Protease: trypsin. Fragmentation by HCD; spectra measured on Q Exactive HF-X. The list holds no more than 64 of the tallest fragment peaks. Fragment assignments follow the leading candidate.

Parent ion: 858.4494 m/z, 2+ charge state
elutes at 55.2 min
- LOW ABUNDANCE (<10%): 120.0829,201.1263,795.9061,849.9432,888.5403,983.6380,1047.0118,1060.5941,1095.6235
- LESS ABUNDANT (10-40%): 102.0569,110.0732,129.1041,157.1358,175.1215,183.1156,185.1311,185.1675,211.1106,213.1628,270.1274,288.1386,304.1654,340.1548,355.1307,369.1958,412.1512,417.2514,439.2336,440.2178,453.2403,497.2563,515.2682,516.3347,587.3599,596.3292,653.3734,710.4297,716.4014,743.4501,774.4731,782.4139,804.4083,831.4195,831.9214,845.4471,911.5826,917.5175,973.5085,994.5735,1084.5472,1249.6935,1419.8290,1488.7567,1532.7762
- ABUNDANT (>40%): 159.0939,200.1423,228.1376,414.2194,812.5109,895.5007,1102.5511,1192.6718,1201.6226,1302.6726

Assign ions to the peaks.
{"y(1) +R": 175.12, "y(2) +E": 304.17, "y(3) +I": 417.25, "y(5) +AV": 587.36, "y(6) +E": 716.40, "y(7) +E": 845.45, "y(8) +Q": 973.51, "y(9) +E": 1102.55, "y(10) +V": 1201.62, "y(11) +T": 1302.67, "y(12) +W": 1488.76, "b(2) +NL": 228.14, "b(3) +W": 414.22, "b(4) +T": 515.27, "y(9)-H2O": 1084.55, "b(2)-NH3": 211.11, "b(4)-H2O": 497.26, "b(5)-H2O": 596.33, "a(2)": 200.14, "internal TV-H2O": 183.12, "internal VI-CO": 185.17, "internal TV": 201.13, "internal VI": 213.16, "internal WT-H2O": 270.13, "internal WT": 288.14, "E immonium": 102.06, "W immonium": 159.09}

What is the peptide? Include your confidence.
  NLWTVEQEEAVIER | 0.99